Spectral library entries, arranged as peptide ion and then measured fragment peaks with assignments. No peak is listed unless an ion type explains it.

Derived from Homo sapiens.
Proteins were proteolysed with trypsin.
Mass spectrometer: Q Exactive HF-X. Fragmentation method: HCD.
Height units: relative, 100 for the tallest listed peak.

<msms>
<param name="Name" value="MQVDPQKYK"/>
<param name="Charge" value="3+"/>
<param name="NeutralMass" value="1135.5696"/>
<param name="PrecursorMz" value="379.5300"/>
<moz>84.045 84.081 88.040 101.071 101.108 104.053 129.102 130.086 136.075 147.113 232.110 243.078 260.106 292.164 310.176 332.194 343.160 354.215 359.173 389.708 420.262 438.272 457.172 474.200 494.266 494.759 517.275 548.317 549.302 566.328 663.381 778.405</moz>
<int>18 28 6 19 2 100 50 15 10 27 2 5 25 4 13 63 3 6 2 5 2 7 3 4 10 18 4 2 5 6 20 6</int>
<annotation>"imm. Q-NH3" "imm. K-NH3" "imm. D" "imm. Q" "imm. K" "imm. M" "y1-H2O" "y1-NH3" "imm. Y" "y1" "a2" "b2-NH3" "b2" "y2-H2O" "y2" "y5++" "QVD internal" "PQK internal" "b3" "y6++" "y3-H2O" "y3" "b4-NH3" "b4" "y8-H2O++" "y8-NH3++" "PQKY internal" "y4-H2O" "y4-NH3" "y4" "y5" "y6"</annotation>
</msms>
Reliability: very high

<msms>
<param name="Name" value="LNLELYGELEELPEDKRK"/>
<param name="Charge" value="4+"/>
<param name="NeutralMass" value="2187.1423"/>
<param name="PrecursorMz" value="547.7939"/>
<moz>200.137 211.106 228.134 341.216 386.718 431.306 443.257 470.257 498.776 507.780 508.284 563.294 572.304 583.339 628.843 721.874 772.429 803.406 885.501</moz>
<int>16 13 70 24 49 25 28 35 16 14 15 21 57 21 42 41 100 15 34</int>
<annotation>"a2" "b2-NH3" "b2" "b3" "y6++" "y3" "y7++" "b4" "y8-H2O++" "y8++" "y8++ 13C" "y9-H2O++" "y9++" "b5" "y10++" "y12++" "y6" "y13++" "y7"</annotation>
</msms>
Reliability: very high

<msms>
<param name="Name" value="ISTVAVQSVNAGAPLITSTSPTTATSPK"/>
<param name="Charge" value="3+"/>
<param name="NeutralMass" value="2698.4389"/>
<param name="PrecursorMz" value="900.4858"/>
<moz>186.086 201.123 211.144 215.138 244.165 284.159 314.145 324.226 331.195 359.193 383.226 401.720 425.273 432.244 454.264 472.279 485.278 553.331 571.340 586.320 604.327 682.387 699.402 751.402 802.431 872.428 889.462 990.508 1070.567 1077.540 1178.582 1198.637 1199.624 1291.657 1501.803</moz>
<int>9 14 72 11 23 18 11 21 22 15 19 7 20 9 7 13 17 8 16 9 12 7 9 17 85 9 62 55 15 65 100 30 19 29 33</int>
<annotation>"NA internal" "b2" "PL internal" "IT internal" "y2" "b3-H2O" "NAGA internal" "PLI internal" "y3" "STVA internal" "b4-H2O" "y8++" "PLIT internal" "y4" "b5-H2O" "b5" "y5-H2O" "b6-H2O" "b6" "y6-H2O" "y6" "b7-NH3" "b7" "y15++" "y8" "y9-NH3" "y9" "y10" "b11" "y11" "y12" "b13" "y25++" "y13" "y15"</annotation>
</msms>
Reliability: very high